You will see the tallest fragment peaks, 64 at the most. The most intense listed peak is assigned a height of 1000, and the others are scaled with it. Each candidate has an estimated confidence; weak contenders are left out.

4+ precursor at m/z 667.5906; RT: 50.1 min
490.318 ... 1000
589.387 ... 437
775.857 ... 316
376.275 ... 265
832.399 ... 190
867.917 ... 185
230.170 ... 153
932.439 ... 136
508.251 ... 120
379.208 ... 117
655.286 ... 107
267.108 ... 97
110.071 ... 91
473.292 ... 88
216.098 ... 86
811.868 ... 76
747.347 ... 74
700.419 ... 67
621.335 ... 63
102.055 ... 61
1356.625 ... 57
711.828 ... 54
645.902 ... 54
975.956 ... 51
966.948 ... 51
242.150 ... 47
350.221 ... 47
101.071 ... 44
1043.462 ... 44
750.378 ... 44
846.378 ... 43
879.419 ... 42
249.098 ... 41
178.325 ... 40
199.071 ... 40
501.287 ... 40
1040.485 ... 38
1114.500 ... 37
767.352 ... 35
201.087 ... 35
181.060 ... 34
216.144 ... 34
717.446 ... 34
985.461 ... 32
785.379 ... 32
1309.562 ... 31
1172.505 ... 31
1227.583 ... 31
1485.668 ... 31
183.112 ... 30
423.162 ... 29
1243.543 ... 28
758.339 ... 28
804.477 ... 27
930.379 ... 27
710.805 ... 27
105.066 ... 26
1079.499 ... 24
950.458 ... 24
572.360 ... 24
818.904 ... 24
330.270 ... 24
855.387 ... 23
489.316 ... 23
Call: IQHELEEAEERADIAESQVNK[TMT6plex]
Confidence: tentative, 50%
Next best: LQHELEEAEERADIAESQVNK[TMT6plex] - tentative, 50%
The I/L forms fit the peaks equally well.
Fragment assignments (first sequence): 376.275: y1+ | 490.318: y2+ | 589.387: y3+ | 717.446: y4+ | 804.477: y5+ | 242.150: b2+ | 379.208: b3+ | 508.251: b4+ | 621.335: b5+ | 750.378: b6+ | 879.419: b7+ | 950.458: b8+ | 1079.499: b9+ | 775.857: b13++ | 832.399: b14++ | 867.917: b15++ | 932.439: b16++ | 975.956: b17++ | 473.292: y2-NH3+ | 572.360: y3-NH3+ | 700.419: y4-NH3+ | 966.948: b17-H2O++ | 201.087: internal-EA | 216.098: internal-SQ | 249.098: internal-HE-H2O | 267.108: internal-HE | 101.071: Imm-Q | 102.055: Imm-E | 110.071: Imm-H | 230.170: cleaved tag

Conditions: The sample was taken from Mus musculus. Sample details: strain: C57BL/6J; material: quadriceps muscle; extract: TiO2 phosphopeptide enrichment (acetyl-lysine flow-through); sex: female; mixed groups: young, aged, aged + Corylin, pooled reference. The enzyme used for digestion was trypsin. The data come from Orbitrap Fusion Lumos.